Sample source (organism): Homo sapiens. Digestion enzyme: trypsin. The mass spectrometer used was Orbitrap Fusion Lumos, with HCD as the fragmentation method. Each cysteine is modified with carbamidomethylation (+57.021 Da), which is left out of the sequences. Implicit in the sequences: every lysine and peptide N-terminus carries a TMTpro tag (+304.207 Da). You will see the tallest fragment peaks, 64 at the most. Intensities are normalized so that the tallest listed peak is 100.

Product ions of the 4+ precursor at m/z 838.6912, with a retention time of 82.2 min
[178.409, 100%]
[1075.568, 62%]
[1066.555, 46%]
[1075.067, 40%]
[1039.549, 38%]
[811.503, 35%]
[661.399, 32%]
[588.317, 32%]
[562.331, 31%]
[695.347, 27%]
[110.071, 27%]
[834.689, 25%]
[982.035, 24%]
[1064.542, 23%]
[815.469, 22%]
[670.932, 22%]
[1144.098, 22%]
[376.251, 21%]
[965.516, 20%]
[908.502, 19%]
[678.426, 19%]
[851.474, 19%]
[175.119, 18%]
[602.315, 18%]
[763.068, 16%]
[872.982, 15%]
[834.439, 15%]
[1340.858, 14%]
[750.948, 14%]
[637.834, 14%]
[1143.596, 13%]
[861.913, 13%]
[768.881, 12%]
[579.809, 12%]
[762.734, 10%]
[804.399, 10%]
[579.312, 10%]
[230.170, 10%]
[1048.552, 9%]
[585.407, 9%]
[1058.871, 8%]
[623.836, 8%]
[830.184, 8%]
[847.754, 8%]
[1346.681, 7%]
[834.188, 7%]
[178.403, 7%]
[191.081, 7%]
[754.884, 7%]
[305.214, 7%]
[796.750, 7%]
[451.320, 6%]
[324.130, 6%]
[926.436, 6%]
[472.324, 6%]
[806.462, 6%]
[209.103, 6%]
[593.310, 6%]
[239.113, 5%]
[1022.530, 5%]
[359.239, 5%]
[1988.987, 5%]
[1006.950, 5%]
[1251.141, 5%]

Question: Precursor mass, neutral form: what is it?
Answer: The m/z less the proton mass (1.00728), all multiplied by 4, is 3350.736 Da.

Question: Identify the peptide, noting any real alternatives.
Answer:
1. AWVW[Trp->Kynurenin]NTHADFADECPKPELLAIR [90%]

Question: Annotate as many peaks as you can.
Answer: 110.071 = imm H, 175.119 = y1, 209.103 = int(HA), 239.113 = int(TH), 305.214 = whole tag, 324.130 = int(HAD), 359.239 = y3, 376.251 = b1, 472.324 = y4, 562.331 = b2, 585.407 = y5, 593.310 = b7-H2O++, 602.315 = b7++, 637.834 = b8++, 661.399 = b3, 670.932 = y9++, 695.347 = b9++, 750.948 = y10++, 762.734 = y17+++, 763.068 = y17+++ 13C, 768.881 = b10++, 804.399 = b11++, 806.462 = y11-H2O++, 811.503 = y7, 815.469 = y11++, 834.188 = parent-H2O++++, 834.439 = parent-H2O++++ 13C, 834.689 = parent-H2O++++ 13C2, 847.754 = b16+++, 851.474 = b4, 861.913 = b12++, 872.982 = y12++, 908.502 = y13++, 926.436 = b13++, 965.516 = b5, 982.035 = y14++, 1039.549 = y15++, 1048.552 = b6-H2O, 1066.555 = b6, 1075.067 = y16++, 1075.568 = y16++ 13C, 1143.596 = y17++, 1144.098 = y17++ 13C, 1251.141 = y19++, 1340.858 = y9

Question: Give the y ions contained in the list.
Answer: y1, y3, y4, y5, y7, y9, y10, y11, y12, y13, y14, y15, y16, y17 and y19.

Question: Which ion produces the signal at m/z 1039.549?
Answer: Peak at m/z 1039.549, assigned y15++: the last 15 residues (DFADECPKPELLAIR), charge 2+.

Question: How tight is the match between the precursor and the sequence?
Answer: Computed m/z 838.6915, giving -0.3 ppm error.

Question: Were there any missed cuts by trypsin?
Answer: Count: 0.